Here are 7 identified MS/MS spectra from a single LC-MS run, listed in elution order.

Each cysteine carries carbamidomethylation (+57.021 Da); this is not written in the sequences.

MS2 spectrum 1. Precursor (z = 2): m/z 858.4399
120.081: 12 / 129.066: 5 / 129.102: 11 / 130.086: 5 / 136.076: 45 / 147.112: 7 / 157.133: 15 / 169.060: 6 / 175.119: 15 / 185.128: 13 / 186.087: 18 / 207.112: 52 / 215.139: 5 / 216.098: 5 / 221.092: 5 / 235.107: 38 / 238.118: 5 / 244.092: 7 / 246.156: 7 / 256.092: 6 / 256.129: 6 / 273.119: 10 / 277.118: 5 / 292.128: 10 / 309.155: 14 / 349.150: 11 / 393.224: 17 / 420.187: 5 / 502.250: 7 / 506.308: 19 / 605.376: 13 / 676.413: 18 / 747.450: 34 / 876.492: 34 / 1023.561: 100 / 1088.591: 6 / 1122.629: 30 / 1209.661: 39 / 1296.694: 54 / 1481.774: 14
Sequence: AYGQSSVFEAAVIFAR (confidence 0.99)
Backbone bonds with an ion: 14 of 15
Protein match: Tryptophan synthase beta chain (trpB, A3DER4)
Measured neutral mass: 1714.865 Da
Matched peaks:
120.081: 12 <immonium F> / 129.066: 5 <none> / 129.102: 11 <none> / 130.086: 5 <none> / 136.076: 45 <immonium Y> / 147.112: 7 <none> / 157.133: 15 <none> / 169.060: 6 <none> / 175.119: 15 <y1> / 185.128: 13 <none> / 186.087: 18 <int. GQ> / 207.112: 52 <a2> / 215.139: 5 <none> / 216.098: 5 <int. QS> / 221.092: 5 <int. YG> / 235.107: 38 <b2> / 238.118: 5 <none> / 244.092: 7 <none> / 246.156: 7 <y2> / 256.092: 6 <none> / 256.129: 6 <none> / 273.119: 10 <int. GQS> / 277.118: 5 <int. FE> / 292.128: 10 <b3> / 309.155: 14 <none> / 349.150: 11 <int. YGQ> / 393.224: 17 <y3> / 420.187: 5 <b4> / 502.250: 7 <none> / 506.308: 19 <y4> / 605.376: 13 <y5> / 676.413: 18 <y6> / 747.450: 34 <y7> / 876.492: 34 <y8> / 1023.561: 100 <y9> / 1088.591: 6 <none> / 1122.629: 30 <y10> / 1209.661: 39 <y11> / 1296.694: 54 <y12> / 1481.774: 14 <y14>

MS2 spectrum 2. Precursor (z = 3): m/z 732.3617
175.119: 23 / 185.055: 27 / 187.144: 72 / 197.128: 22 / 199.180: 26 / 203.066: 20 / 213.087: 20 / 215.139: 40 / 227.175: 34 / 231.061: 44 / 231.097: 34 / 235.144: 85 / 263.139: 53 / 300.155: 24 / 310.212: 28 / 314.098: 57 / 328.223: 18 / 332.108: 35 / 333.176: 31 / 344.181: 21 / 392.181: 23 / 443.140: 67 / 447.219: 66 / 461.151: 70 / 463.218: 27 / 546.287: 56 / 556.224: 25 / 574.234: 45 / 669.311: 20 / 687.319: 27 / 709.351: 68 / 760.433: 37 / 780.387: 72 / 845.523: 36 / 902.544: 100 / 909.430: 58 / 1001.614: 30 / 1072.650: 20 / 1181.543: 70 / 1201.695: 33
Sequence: DDTEILLTIGSQEAYVNGEK (confidence 0.99)
Backbone bonds with an ion: 12 of 19
Protein match: Copper amine oxidase-like domain-containing protein (Cthe_1912, A3DGQ2)
Measured neutral mass: 2194.063 Da
Matched peaks:
175.119: 23 <none> / 185.055: 27 <none> / 187.144: 72 <int. LT-CO> / 197.128: 22 <int. LT-H2O> / 199.180: 26 <int. IL-CO> / 203.066: 20 <a2> / 213.087: 20 <int. TE-H2O> / 215.139: 40 <int. LT> / 227.175: 34 <int. IL> / 231.061: 44 <b2> / 231.097: 34 <int. TE> / 235.144: 85 <none> / 263.139: 53 <none> / 300.155: 24 <none> / 310.212: 28 <int. LLT-H2O> / 314.098: 57 <b3-H2O> / 328.223: 18 <int. LLT> / 332.108: 35 <b3> / 333.176: 31 <y3> / 344.181: 21 <int. TEI> / 392.181: 23 <none> / 443.140: 67 <b4-H2O> / 447.219: 66 <y4> / 461.151: 70 <b4> / 463.218: 27 <none> / 546.287: 56 <y5> / 556.224: 25 <b5-H2O> / 574.234: 45 <b5> / 669.311: 20 <b6-H2O> / 687.319: 27 <b6> / 709.351: 68 <y6> / 760.433: 37 <none> / 780.387: 72 <y7> / 845.523: 36 <none> / 902.544: 100 <none> / 909.430: 58 <y8> / 1001.614: 30 <none> / 1072.650: 20 <none> / 1181.543: 70 <y11> / 1201.695: 33 <none>
Looks chimeric with: YVEAVGPLAYIIR [z=2] - y1 at 175.119; b2 at 263.139; b3 at 392.181; b4 at 463.218; y7 at 845.523; y8 at 902.544; y9 at 1001.614; y10 at 1072.650; y11 at 1201.695

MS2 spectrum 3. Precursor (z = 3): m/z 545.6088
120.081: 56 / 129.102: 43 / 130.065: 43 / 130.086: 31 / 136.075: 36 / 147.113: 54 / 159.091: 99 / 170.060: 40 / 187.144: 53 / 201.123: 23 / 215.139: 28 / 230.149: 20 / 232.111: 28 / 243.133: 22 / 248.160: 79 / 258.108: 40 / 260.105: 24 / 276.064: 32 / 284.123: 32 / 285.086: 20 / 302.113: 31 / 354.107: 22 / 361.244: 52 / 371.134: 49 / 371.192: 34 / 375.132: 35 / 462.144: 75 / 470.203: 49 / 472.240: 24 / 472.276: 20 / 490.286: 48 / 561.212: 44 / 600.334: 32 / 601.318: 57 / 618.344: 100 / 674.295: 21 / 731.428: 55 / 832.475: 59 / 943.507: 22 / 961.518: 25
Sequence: WDCVLETLQELTK (confidence 0.99)
Backbone bonds with an ion: 11 of 12
Protein match: DAK2 domain protein (COPRO5265_0277, B5Y797)
Measured neutral mass: 1633.805 Da
Matched peaks:
120.081: 56 <none> / 129.102: 43 <y1-H2O> / 130.065: 43 <none> / 130.086: 31 <y1-NH3> / 136.075: 36 <none> / 147.113: 54 <y1> / 159.091: 99 <immonium W> / 170.060: 40 <none> / 187.144: 53 <int. TL-CO> / 201.123: 23 <none> / 215.139: 28 <int. TL> / 230.149: 20 <y2-H2O> / 232.111: 28 <int. CV-CO> / 243.133: 22 <int. LE> / 248.160: 79 <y2> / 258.108: 40 <int. QE> / 260.105: 24 <int. CV> / 276.064: 32 <int. DC> / 284.123: 32 <none> / 285.086: 20 <none> / 302.113: 31 <b2> / 354.107: 22 <none> / 361.244: 52 <y3> / 371.134: 49 <none> / 371.192: 34 <int. LQE> / 375.132: 35 <int. DCV> / 462.144: 75 <b3> / 470.203: 49 <none> / 472.240: 24 <int. ETLQ> / 472.276: 20 <y4-H2O> / 490.286: 48 <y4> / 561.212: 44 <b4> / 600.334: 32 <y5-H2O> / 601.318: 57 <y5-NH3> / 618.344: 100 <y5> / 674.295: 21 <b5> / 731.428: 55 <y6> / 832.475: 59 <y7> / 943.507: 22 <y8-H2O> / 961.518: 25 <y8>

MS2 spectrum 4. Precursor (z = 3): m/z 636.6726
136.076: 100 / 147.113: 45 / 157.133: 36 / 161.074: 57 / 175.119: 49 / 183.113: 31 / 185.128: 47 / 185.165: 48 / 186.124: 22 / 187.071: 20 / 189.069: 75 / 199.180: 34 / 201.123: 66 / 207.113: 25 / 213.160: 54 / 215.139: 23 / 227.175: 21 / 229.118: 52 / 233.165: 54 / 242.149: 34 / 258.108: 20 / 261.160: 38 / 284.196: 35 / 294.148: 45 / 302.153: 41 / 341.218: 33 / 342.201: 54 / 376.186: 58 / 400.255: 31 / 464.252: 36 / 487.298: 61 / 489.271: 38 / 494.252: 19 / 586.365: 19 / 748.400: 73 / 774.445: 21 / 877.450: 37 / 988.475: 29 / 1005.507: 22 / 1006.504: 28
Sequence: GMLFLDLIQEGNLGLM[Oxidation]K (confidence 0.99)
Backbone bonds with an ion: 8 of 16
Measured neutral mass: 1906.996 Da
Matched peaks:
136.076: 100 <none> / 147.113: 45 <y1> / 157.133: 36 <none> / 161.074: 57 <a2> / 175.119: 49 <none> / 183.113: 31 <none> / 185.128: 47 <none> / 185.165: 48 <none> / 186.124: 22 <none> / 187.071: 20 <none> / 189.069: 75 <b2> / 199.180: 34 <none> / 201.123: 66 <none> / 207.113: 25 <none> / 213.160: 54 <none> / 215.139: 23 <none> / 227.175: 21 <none> / 229.118: 52 <none> / 233.165: 54 <none> / 242.149: 34 <none> / 258.108: 20 <none> / 261.160: 38 <none> / 284.196: 35 <int. LGL> / 294.148: 45 <y2> / 302.153: 41 <b3> / 341.218: 33 <none> / 342.201: 54 <int. LDL> / 376.186: 58 <int. FLD> / 400.255: 31 <y4-CH4SO> / 464.252: 36 <y4> / 487.298: 61 <none> / 489.271: 38 <int. LFLD> / 494.252: 19 <y9-H2O^2> / 586.365: 19 <none> / 748.400: 73 <y7> / 774.445: 21 <none> / 877.450: 37 <y8> / 988.475: 29 <y9-NH3> / 1005.507: 22 <y9> / 1006.504: 28 <none>

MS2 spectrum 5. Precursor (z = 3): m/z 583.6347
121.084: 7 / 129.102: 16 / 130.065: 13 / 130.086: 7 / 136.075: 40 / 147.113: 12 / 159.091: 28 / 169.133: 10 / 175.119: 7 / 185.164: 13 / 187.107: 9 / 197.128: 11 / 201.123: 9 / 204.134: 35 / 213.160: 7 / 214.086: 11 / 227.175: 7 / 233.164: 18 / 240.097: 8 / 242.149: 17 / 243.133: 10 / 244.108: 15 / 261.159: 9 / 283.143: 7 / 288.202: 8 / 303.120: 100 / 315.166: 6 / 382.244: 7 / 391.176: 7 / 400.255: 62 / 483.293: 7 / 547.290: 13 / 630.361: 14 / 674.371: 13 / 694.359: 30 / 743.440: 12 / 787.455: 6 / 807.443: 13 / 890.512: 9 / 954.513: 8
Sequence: GALFGWYFLFM[Oxidation]PVGK (confidence 0.99)
Backbone bonds with an ion: 8 of 14
Protein match: Fe-S oxidoreductase (COPRO5265_1239, B5Y9U8)
Measured neutral mass: 1747.882 Da
Matched peaks:
121.084: 7 <none> / 129.102: 16 <y1-H2O> / 130.065: 13 <none> / 130.086: 7 <y1-NH3> / 136.075: 40 <immonium Y> / 147.113: 12 <y1> / 159.091: 28 <immonium W> / 169.133: 10 <int. PV-CO> / 175.119: 7 <none> / 185.164: 13 <none> / 187.107: 9 <y2-NH3> / 197.128: 11 <int. PV> / 201.123: 9 <none> / 204.134: 35 <y2> / 213.160: 7 <none> / 214.086: 11 <none> / 227.175: 7 <none> / 233.164: 18 <int. LF-CO> / 240.097: 8 <none> / 242.149: 17 <b3> / 243.133: 10 <none> / 244.108: 15 <int. GW> / 261.159: 9 <int. LF> / 283.143: 7 <none> / 288.202: 8 <none> / 303.120: 100 <none> / 315.166: 6 <none> / 382.244: 7 <y4-H2O> / 391.176: 7 <int. FGW> / 400.255: 62 <y4> / 483.293: 7 <y5-CH4SO> / 547.290: 13 <y5> / 630.361: 14 <y6-CH4SO> / 674.371: 13 <none> / 694.359: 30 <y6> / 743.440: 12 <y7-CH4SO> / 787.455: 6 <none> / 807.443: 13 <y7> / 890.512: 9 <y8-CH4SO> / 954.513: 8 <y8>

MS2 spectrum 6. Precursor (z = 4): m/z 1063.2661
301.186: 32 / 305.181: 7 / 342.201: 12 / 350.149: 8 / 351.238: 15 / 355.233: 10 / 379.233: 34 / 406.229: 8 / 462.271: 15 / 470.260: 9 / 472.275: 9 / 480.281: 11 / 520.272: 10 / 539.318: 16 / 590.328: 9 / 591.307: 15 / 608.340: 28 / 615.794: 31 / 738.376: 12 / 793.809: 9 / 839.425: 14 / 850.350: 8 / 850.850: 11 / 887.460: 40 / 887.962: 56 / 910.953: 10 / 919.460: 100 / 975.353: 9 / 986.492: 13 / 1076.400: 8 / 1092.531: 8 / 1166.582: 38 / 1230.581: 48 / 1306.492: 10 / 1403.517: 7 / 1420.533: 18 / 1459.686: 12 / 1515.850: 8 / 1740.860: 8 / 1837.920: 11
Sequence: YWTDM[Oxidation]DFTTENPSLIQIVELPPAITQPM[Oxidation]FTFANTGTK (confidence 0.90)
Backbone bonds with an ion: 16 of 36
Protein match: Copper amine oxidase-like domain-containing protein (Cthe_1912, A3DGQ2)
Measured neutral mass: 4249.035 Da
Matched peaks:
301.186: 32 <none> / 305.181: 7 <y3> / 342.201: 12 <int. IVE> / 350.149: 8 <b2> / 351.238: 15 <none> / 355.233: 10 <int. LIQ> / 379.233: 34 <int. LPPA> / 406.229: 8 <y4> / 462.271: 15 <none> / 470.260: 9 <int. QIVE> / 472.275: 9 <none> / 480.281: 11 <int. PPAIT> / 520.272: 10 <y5> / 539.318: 16 <int. PSLIQ> / 590.328: 9 <none> / 591.307: 15 <y6> / 608.340: 28 <int. PPAITQ> / 615.794: 31 <y11^2> / 738.376: 12 <y7> / 793.809: 9 <none> / 839.425: 14 <y8> / 850.350: 8 <none> / 850.850: 11 <none> / 887.460: 40 <y17-CH4SO^2> / 887.962: 56 <y17-CH4SO^2 iso1> / 910.953: 10 <y17-NH3^2> / 919.460: 100 <y17^2> / 975.353: 9 <b7> / 986.492: 13 <y9> / 1076.400: 8 <b8> / 1092.531: 8 <none> / 1166.582: 38 <y11-CH4SO> / 1230.581: 48 <y11> / 1306.492: 10 <b10> / 1403.517: 7 <b11-NH3> / 1420.533: 18 <b11> / 1459.686: 12 <y13> / 1515.850: 8 <none> / 1740.860: 8 <y16> / 1837.920: 11 <y17>

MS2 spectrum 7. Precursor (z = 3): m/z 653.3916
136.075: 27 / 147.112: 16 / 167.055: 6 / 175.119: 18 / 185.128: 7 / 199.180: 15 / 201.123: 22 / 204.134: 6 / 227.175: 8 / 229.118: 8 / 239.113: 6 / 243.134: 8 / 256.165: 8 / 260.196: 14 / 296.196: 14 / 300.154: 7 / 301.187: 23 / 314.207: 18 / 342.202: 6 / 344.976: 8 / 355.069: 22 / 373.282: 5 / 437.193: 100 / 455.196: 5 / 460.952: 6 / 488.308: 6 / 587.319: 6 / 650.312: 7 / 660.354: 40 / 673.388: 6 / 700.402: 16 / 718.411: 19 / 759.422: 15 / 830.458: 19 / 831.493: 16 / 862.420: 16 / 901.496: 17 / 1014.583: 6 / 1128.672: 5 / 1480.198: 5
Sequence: ISLLAGYILLAAVGDDIIK (confidence 0.99)
Backbone bonds with an ion: 13 of 18
Protein match: CRISPR-associated protein, TIGR02710 family (Cthe_3217, A3DKD3)
Measured neutral mass: 1957.153 Da
Matched peaks:
136.075: 27 <immonium Y> / 147.112: 16 <y1> / 167.055: 6 <none> / 175.119: 18 <none> / 185.128: 7 <int. LA> / 199.180: 15 <int. LL-CO> / 201.123: 22 <b2> / 204.134: 6 <none> / 227.175: 8 <int. LL> / 229.118: 8 <int. DI> / 239.113: 6 <none> / 243.134: 8 <none> / 256.165: 8 <int. LAA> / 260.196: 14 <y2> / 296.196: 14 <b3-H2O> / 300.154: 7 <none> / 301.187: 23 <none> / 314.207: 18 <b3> / 342.202: 6 <int. DII> / 344.976: 8 <none> / 355.069: 22 <none> / 373.282: 5 <y3> / 437.193: 100 <none> / 455.196: 5 <none> / 460.952: 6 <none> / 488.308: 6 <y4> / 587.319: 6 <none> / 650.312: 7 <none> / 660.354: 40 <y6> / 673.388: 6 <none> / 700.402: 16 <b7-H2O> / 718.411: 19 <b7> / 759.422: 15 <y7> / 830.458: 19 <y8> / 831.493: 16 <b8> / 862.420: 16 <none> / 901.496: 17 <y9> / 1014.583: 6 <y10> / 1128.672: 5 <none> / 1480.198: 5 <none>

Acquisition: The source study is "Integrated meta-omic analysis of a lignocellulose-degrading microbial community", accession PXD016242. enzyme=trypsin. Instrument and fragmentation method: Q Exactive, HCD.